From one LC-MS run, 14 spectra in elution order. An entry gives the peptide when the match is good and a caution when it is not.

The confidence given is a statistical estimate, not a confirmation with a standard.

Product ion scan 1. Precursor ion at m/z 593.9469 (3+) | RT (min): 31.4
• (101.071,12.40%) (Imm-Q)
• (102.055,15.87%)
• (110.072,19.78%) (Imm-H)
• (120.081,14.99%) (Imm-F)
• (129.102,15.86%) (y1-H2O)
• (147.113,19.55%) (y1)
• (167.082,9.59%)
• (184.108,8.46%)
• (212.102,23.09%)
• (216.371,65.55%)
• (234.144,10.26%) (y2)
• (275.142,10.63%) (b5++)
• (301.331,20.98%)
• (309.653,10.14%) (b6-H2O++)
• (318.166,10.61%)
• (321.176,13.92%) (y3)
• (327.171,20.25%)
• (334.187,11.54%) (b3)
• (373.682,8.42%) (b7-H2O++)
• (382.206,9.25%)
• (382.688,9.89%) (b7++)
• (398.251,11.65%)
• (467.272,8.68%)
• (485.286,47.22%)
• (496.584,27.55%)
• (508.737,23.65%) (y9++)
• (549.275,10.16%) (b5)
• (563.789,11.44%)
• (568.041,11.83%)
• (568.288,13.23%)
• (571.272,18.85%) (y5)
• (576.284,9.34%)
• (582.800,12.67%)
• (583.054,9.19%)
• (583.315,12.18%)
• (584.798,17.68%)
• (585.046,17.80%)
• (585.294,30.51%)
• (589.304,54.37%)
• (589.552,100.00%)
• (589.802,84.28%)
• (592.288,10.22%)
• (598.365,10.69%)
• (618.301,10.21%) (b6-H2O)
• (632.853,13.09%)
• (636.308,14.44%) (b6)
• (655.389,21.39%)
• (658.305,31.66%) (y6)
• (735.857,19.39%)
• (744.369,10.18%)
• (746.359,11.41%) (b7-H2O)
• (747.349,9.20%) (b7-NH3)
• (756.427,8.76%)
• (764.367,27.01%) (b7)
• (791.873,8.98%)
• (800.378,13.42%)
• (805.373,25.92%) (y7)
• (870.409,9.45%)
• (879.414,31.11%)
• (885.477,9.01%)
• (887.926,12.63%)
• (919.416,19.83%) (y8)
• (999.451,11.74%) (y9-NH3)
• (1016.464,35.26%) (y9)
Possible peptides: {"PVHSQSQPNFSSYSSK": 0.99}
Formula: C77H114N22O27
Error: -2.0 ppm
Share of listed intensity explained: 33%
Protein: Tight junction protein 1 (Tjp1, P39447)

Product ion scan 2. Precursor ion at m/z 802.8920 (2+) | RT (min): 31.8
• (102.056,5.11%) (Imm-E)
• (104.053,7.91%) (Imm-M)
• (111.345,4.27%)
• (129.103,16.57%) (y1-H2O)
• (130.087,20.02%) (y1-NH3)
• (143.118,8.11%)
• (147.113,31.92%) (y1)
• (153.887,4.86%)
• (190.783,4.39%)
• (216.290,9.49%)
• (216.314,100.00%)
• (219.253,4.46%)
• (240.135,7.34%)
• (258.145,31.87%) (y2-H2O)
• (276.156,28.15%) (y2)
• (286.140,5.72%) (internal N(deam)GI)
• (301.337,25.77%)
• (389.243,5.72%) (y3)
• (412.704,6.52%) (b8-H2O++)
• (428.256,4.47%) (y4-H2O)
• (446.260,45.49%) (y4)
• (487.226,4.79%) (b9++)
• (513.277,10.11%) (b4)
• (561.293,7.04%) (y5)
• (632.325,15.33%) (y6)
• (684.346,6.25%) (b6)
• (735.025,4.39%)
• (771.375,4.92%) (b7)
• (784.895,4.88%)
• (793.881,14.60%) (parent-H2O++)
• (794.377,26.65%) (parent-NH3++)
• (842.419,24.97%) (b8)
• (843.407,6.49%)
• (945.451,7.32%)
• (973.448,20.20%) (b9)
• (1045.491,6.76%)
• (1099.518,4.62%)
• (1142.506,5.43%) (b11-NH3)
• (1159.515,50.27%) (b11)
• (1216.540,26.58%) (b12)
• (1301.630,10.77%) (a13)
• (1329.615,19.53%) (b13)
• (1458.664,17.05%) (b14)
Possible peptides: {"RLNEGNSAMAN(deam)GIEK": 0.99}
Formula: C64H109N21O25S
Error: +4.4 ppm
Share of listed intensity explained: 70%
Protein: Septin-9 (Septin9, Q80UG5)

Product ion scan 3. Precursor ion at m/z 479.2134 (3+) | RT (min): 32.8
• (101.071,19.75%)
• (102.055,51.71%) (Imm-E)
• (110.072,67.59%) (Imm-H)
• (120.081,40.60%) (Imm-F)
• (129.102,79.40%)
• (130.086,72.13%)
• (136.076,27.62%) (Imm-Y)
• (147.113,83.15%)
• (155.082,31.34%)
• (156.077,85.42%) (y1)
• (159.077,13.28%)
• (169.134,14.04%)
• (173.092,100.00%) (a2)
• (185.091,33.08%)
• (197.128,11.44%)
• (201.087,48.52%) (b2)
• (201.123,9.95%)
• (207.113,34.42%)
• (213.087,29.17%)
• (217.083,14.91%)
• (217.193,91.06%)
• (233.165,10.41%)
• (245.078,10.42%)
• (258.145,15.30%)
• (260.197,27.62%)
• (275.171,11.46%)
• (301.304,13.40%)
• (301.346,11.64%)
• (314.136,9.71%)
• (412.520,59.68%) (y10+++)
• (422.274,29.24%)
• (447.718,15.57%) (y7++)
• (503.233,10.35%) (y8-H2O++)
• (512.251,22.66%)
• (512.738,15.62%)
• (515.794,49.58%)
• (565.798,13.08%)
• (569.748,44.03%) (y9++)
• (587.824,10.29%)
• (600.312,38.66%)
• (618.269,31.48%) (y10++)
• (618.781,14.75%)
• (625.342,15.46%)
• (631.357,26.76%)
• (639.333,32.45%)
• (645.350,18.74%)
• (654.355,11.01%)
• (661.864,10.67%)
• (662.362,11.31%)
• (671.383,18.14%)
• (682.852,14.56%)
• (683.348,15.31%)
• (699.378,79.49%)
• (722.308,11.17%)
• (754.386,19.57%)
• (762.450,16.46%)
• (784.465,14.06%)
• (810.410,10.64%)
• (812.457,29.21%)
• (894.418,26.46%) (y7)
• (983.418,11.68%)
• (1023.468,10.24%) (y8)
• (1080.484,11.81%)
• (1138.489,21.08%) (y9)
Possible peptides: {"AEPDESNARYFH": 0.75}

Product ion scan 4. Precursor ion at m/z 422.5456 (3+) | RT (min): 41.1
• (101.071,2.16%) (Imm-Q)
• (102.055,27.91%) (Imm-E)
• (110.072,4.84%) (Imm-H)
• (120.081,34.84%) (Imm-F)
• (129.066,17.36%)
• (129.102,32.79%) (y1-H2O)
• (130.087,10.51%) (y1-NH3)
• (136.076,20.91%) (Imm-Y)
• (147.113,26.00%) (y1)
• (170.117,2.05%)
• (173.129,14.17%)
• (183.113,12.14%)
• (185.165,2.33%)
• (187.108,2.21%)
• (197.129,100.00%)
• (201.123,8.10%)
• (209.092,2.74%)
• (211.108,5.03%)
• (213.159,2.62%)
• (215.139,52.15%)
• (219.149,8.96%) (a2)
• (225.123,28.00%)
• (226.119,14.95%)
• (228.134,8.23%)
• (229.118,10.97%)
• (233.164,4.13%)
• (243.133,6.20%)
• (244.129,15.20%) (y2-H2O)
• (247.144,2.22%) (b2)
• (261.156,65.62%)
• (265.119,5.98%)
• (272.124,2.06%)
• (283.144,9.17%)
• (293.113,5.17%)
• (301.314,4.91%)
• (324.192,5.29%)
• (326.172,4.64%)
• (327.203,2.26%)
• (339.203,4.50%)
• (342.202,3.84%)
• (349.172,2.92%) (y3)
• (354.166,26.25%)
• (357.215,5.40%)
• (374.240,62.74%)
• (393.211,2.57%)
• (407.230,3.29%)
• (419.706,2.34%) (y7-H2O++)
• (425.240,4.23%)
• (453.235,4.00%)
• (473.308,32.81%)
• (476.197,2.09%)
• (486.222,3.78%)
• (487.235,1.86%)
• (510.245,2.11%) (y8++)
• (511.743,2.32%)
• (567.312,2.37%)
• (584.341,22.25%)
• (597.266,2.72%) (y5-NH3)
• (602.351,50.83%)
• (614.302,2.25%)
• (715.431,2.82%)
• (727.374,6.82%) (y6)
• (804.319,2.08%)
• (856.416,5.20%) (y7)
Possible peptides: {"VFYELQHSDK": 0.85}
Formula: C58H84N14O18
Error: +4.9 ppm
Share of listed intensity explained: 25%
Protein: Ubiquitin carboxyl-terminal hydrolase 7 (Usp7, Q6A4J8)

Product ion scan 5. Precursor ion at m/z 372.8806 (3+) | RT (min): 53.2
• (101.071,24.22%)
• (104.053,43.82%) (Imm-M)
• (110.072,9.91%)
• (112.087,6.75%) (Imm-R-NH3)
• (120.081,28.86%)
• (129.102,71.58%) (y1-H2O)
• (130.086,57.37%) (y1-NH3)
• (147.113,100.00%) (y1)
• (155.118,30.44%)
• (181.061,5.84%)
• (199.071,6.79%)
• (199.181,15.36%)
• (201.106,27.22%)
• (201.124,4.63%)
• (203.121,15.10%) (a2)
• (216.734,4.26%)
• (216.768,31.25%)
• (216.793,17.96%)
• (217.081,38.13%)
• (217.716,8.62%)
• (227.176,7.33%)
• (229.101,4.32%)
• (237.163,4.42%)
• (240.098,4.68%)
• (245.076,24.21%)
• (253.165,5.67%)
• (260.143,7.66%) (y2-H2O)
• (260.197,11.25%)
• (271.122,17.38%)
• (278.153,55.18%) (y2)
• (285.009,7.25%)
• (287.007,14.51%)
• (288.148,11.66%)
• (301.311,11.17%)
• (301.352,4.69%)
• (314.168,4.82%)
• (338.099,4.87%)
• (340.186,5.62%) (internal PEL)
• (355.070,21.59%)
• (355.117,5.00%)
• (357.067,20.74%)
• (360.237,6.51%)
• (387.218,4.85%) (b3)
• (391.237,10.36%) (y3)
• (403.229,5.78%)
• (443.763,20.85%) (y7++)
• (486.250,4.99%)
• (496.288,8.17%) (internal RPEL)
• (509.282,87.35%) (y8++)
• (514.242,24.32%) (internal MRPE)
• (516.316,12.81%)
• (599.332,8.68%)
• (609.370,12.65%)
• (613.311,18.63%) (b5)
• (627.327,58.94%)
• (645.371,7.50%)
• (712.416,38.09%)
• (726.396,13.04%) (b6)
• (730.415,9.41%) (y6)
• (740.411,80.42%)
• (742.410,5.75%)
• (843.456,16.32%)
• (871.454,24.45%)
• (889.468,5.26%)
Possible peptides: {"VMRPELIMK": 0.99}
Formula: C49H89N13O12S2
Error: +0.4 ppm
Share of listed intensity explained: 44%
Protein: V-type proton ATPase 16 kDa proteolipid subunit c (Atp6v0c, P63082)
Peptide ends: one end was not made by the enzyme

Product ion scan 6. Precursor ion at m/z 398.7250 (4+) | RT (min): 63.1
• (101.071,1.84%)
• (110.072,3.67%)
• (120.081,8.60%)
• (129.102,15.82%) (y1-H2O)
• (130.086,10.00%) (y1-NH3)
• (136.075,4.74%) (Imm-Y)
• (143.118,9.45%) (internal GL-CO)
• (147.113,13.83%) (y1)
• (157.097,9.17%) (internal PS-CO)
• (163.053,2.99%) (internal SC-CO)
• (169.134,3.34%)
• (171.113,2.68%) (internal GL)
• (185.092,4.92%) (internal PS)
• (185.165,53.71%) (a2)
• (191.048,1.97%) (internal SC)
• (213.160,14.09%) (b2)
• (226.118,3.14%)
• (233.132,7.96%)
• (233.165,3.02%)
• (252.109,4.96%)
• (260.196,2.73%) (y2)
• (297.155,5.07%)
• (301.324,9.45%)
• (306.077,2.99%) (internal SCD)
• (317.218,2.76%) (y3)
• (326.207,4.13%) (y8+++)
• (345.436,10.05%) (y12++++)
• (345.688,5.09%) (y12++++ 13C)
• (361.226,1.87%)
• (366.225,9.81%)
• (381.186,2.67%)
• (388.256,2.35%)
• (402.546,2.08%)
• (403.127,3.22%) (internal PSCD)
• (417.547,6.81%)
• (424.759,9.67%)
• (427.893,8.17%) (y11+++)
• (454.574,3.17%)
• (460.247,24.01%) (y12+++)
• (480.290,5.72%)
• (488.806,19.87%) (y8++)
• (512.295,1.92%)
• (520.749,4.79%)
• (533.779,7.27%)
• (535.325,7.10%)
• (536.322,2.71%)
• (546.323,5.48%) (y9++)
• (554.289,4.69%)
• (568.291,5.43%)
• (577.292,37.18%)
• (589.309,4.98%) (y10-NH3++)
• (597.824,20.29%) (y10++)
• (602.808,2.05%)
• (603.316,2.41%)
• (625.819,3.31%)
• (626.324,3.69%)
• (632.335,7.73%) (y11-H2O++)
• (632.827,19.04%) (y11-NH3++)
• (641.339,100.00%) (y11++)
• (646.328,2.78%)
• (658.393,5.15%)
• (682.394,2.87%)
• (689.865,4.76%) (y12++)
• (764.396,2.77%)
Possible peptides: {"VLPSCDLARRYGLK isolated at M+1": 0.99}
Formula: C70H119N21O19S
Share of listed intensity explained: 67%
Protein: Dehydrogenase/reductase SDR family member 1 (Dhrs1, Q99L04)

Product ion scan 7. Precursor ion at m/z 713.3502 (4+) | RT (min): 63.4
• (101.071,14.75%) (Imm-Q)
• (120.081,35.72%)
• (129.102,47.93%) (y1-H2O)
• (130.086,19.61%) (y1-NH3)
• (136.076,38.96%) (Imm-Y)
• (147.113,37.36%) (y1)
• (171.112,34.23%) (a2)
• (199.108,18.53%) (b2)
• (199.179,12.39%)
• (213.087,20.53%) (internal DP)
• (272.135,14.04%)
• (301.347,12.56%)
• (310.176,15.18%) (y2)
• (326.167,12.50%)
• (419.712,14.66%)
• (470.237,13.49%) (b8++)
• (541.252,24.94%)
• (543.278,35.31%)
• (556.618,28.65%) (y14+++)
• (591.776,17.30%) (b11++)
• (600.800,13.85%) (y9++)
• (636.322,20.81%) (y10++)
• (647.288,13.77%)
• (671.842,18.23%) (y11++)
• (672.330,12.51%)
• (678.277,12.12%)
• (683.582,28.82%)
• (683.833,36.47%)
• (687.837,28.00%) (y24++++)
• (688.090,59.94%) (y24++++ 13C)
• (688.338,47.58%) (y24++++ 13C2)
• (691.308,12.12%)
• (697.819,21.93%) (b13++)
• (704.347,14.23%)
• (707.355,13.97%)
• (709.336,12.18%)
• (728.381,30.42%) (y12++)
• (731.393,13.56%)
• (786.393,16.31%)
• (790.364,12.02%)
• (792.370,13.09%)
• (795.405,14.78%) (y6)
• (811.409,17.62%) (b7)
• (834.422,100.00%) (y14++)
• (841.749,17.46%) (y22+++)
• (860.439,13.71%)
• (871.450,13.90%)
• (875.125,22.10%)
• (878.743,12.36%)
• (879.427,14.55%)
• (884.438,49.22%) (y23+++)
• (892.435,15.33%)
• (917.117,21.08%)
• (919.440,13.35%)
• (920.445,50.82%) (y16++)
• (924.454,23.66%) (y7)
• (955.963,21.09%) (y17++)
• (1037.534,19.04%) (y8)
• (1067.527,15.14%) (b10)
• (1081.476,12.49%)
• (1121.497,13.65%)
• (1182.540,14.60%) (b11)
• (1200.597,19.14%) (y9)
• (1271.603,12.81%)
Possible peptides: {"TPQERAQQAGDPDLAAYLESRQNYK isolated at M+1": 0.99}
Formula: C121H189N37O43
Share of listed intensity explained: 63%
Protein: Diacylglycerol kinase iota (Dgki, D3YWQ0)

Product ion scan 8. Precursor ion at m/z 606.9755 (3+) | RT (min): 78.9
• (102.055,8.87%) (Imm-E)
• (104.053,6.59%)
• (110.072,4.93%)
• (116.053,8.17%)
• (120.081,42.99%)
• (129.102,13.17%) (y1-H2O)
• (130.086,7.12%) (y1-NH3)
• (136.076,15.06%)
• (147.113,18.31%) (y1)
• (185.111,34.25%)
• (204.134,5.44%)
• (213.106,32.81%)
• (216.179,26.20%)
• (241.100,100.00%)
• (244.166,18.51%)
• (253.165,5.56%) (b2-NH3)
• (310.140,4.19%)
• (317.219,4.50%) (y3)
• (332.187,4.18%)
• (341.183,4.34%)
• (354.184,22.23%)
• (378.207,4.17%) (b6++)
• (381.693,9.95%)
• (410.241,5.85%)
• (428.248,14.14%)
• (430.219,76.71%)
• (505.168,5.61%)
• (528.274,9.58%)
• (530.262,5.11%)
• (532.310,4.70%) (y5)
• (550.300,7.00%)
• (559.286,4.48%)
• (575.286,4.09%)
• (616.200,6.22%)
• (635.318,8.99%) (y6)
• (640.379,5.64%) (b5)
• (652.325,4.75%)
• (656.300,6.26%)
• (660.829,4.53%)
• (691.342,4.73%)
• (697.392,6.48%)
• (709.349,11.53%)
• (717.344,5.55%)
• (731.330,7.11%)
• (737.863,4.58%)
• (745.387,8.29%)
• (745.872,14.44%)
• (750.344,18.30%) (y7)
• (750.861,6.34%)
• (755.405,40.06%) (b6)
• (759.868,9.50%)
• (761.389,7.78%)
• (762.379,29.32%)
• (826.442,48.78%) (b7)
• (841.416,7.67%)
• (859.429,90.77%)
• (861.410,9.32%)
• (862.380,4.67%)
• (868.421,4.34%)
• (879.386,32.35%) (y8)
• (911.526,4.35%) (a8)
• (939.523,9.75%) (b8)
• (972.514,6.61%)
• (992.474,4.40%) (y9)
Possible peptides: {"LRQLEDAIEDCTNAVK isolated at M+1": 0.99}
Formula: C75H128N22O28S
Share of listed intensity explained: 25%
Protein: DnaJ homolog subfamily C member 7 (Dnajc7, Q9QYI3)

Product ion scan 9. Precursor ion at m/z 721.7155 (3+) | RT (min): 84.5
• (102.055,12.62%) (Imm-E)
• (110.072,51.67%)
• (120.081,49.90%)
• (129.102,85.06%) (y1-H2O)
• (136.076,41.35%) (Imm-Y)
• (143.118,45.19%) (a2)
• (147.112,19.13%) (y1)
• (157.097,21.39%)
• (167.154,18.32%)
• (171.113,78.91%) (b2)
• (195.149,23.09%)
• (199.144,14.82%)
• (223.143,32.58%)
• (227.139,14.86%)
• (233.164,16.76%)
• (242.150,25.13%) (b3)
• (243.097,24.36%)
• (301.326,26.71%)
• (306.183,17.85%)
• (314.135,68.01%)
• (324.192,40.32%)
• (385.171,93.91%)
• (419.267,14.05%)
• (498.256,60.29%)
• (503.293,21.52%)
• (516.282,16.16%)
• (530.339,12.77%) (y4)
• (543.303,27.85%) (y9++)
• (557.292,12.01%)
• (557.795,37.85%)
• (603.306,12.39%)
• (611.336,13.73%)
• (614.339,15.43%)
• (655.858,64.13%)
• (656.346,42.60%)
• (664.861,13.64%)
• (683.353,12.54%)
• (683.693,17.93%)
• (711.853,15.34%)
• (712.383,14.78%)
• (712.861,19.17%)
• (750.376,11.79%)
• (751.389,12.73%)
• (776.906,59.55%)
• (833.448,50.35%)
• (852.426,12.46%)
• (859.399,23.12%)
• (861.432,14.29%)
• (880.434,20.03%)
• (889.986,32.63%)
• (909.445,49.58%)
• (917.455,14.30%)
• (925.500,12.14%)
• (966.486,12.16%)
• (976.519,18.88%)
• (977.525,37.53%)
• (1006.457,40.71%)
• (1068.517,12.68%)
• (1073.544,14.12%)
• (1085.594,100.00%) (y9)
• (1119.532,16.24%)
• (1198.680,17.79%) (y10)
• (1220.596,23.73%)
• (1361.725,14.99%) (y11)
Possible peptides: {"VAASCGAIQYIPTELDQVRK isolated at M+1": 0.90}
Formula: C94H156N26O30S
Share of listed intensity explained: 25%
Protein: Eukaryotic translation initiation factor 3 subunit M (Eif3m, Q99JX4)

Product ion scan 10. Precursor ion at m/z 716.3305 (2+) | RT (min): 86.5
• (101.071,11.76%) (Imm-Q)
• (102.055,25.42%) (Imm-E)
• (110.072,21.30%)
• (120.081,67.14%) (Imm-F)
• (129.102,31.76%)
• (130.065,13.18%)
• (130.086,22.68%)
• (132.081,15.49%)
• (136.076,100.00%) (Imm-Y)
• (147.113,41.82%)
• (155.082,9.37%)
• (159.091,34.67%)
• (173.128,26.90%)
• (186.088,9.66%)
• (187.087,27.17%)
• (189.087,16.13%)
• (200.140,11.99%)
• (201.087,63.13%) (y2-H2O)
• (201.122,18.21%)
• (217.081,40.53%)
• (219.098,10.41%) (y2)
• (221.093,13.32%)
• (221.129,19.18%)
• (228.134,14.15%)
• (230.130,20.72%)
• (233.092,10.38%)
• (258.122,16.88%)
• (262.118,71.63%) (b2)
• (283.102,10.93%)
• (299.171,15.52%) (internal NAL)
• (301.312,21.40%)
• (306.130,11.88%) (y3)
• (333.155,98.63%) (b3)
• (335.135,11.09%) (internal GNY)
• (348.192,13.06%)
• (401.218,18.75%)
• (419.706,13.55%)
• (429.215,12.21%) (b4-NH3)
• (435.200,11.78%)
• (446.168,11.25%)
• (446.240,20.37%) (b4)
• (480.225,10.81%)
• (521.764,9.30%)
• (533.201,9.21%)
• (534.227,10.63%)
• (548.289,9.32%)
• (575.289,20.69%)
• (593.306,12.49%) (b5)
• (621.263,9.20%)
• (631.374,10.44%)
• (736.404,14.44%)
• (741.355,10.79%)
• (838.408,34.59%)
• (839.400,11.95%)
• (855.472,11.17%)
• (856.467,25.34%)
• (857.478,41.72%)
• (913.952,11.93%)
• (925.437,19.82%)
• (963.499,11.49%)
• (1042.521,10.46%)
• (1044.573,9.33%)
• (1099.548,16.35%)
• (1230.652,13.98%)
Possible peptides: {"FNALFAQGNYSEA": 0.99}
Formula: C65H90N16O21
Error: -0.1 ppm
Share of listed intensity explained: 38%
Peptide ends: one end was not made by the enzyme

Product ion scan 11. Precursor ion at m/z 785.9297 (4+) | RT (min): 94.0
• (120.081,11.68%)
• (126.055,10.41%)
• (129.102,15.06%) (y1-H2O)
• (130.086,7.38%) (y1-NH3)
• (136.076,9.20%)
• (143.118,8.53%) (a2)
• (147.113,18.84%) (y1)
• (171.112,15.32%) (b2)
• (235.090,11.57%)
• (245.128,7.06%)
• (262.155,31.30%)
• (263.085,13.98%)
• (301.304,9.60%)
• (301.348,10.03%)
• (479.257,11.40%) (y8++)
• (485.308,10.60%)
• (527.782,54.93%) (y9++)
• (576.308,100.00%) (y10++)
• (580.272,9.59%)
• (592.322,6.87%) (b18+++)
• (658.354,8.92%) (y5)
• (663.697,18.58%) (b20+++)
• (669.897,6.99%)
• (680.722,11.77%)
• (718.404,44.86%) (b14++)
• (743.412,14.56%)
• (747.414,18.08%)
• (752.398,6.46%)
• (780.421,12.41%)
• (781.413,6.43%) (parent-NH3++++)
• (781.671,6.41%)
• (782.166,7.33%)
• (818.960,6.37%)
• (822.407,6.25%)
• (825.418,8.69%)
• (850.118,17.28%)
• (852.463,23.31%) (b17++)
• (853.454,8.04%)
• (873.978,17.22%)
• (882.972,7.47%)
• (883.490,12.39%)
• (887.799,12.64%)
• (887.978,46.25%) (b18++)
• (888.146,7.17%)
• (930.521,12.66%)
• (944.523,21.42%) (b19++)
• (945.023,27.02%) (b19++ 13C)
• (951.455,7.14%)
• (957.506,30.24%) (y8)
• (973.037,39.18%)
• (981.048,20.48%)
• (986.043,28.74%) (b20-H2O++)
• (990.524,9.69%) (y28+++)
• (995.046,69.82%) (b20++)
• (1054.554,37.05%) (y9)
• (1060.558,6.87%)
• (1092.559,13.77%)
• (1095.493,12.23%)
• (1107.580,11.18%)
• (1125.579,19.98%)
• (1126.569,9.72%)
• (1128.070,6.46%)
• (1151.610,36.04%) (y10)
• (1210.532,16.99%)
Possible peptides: {"GLTPARAAEILARDGPNALTPPPTTPEWVK isolated at M+1": 0.90}
Formula: C141H227N39O42
Share of listed intensity explained: 56%
Protein: Sodium/potassium-transporting ATPase subunit alpha-1 (Atp1a1, Q8VDN2)

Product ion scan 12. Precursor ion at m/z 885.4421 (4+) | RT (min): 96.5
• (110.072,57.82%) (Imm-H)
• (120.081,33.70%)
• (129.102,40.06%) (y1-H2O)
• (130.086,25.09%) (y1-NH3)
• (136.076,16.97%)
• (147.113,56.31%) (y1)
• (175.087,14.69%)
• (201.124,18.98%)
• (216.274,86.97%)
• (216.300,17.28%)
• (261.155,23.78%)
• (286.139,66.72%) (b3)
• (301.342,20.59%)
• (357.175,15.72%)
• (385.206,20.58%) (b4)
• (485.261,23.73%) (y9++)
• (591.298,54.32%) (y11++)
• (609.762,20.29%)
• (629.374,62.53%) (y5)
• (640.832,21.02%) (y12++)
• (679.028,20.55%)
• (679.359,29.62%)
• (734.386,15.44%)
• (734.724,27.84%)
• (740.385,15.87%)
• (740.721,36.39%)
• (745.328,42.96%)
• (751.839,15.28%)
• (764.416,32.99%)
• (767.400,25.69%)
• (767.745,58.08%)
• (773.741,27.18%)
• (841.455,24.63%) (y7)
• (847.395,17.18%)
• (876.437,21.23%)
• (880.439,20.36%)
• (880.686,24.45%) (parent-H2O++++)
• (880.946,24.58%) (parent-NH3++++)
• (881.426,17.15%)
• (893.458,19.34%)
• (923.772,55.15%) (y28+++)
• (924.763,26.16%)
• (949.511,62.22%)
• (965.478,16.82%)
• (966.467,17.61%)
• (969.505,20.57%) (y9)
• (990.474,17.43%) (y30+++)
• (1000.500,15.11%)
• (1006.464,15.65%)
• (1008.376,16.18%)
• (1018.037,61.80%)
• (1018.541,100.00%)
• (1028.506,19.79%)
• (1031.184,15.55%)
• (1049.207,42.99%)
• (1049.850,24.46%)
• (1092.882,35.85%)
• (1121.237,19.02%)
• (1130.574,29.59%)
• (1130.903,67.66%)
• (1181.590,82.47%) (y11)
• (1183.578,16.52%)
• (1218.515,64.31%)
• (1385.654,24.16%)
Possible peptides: {"GDLVALSLPSGPGHGDSDGPISLDVPDGAPDPQRTK isolated at M+1": 0.90}
Formula: C151H241N43O55
Share of listed intensity explained: 33%
Protein: Transmembrane and coiled-coil domains protein 2 (Tmcc2, Q80W04)

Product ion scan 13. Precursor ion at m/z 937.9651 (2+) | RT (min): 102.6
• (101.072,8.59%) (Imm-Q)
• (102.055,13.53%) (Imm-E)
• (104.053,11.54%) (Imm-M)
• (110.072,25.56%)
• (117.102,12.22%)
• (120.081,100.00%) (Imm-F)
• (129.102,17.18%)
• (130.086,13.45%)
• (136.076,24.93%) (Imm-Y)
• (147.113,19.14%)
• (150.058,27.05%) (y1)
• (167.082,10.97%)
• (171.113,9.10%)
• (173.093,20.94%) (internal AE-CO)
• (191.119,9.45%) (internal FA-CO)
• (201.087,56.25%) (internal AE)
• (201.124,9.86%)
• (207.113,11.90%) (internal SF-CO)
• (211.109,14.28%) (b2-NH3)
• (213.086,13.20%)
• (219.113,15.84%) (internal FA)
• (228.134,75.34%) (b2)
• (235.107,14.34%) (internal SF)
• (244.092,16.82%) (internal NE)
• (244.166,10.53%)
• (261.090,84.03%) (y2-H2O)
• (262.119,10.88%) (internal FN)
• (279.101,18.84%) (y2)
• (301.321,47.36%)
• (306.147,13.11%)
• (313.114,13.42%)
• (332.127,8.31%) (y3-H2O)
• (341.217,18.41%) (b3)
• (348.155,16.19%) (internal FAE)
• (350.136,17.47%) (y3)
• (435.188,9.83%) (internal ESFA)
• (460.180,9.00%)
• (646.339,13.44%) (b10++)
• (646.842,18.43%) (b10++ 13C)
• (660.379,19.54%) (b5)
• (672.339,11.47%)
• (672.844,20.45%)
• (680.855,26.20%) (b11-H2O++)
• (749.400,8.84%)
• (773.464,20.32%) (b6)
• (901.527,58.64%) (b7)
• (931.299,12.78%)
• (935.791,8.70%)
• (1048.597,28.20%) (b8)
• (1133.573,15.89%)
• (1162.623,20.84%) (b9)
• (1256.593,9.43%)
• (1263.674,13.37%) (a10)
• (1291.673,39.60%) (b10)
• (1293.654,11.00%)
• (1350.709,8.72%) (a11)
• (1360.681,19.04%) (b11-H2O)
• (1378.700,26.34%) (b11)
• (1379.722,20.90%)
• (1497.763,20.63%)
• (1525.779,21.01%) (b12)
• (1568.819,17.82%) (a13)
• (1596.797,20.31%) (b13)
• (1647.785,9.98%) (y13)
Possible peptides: {"VQLYRIQFNESFAEM": 0.90}
Formula: C85H127N21O25S
Error: +6.6 ppm
Share of listed intensity explained: 73%
Protein: Cytochrome c oxidase subunit 4 isoform 1, mitochondrial (Cox4i1, P19783)
Peptide ends: one end was not made by the enzyme

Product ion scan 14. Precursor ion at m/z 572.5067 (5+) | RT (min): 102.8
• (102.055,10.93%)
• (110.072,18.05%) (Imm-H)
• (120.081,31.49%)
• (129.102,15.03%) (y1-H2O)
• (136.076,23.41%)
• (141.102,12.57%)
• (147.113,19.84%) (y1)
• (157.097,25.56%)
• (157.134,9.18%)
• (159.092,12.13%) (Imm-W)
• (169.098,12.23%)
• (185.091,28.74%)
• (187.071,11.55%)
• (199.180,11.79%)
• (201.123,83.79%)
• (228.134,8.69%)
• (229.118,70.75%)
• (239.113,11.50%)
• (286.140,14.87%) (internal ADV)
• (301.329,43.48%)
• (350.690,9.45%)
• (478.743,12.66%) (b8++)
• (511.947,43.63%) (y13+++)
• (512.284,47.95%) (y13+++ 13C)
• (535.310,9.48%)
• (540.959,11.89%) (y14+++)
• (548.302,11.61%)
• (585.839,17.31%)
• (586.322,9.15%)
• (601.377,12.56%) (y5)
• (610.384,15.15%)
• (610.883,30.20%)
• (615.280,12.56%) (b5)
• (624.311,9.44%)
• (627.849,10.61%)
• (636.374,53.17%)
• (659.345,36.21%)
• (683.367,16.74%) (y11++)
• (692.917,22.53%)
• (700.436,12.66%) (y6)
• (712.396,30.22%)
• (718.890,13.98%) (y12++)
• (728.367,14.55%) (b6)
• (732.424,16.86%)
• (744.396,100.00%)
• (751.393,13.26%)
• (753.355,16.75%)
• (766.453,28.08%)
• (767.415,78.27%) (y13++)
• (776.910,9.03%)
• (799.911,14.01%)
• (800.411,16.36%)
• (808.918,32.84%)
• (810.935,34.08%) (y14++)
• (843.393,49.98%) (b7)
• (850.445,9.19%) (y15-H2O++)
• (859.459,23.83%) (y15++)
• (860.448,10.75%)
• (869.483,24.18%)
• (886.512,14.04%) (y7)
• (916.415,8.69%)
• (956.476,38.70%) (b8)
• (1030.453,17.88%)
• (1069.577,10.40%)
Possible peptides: {"DQRNTLDLIAPSPADVQHWVQGLRK isolated at M+1": 0.99}
Formula: C125H201N39O38
Share of listed intensity explained: 35%
Protein: 1-phosphatidylinositol 4,5-bisphosphate phosphodiesterase delta-1 (Plcd1, Q8R3B1)

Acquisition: Sampled organism(s): Mus musculus. Experimental condition: strain: C57BL/10J; extract: SDS lysate, MED FASP LysC and trypsin digest. The peptides result from digestion with trypsin. These are HCD spectra acquired on Q Exactive HF.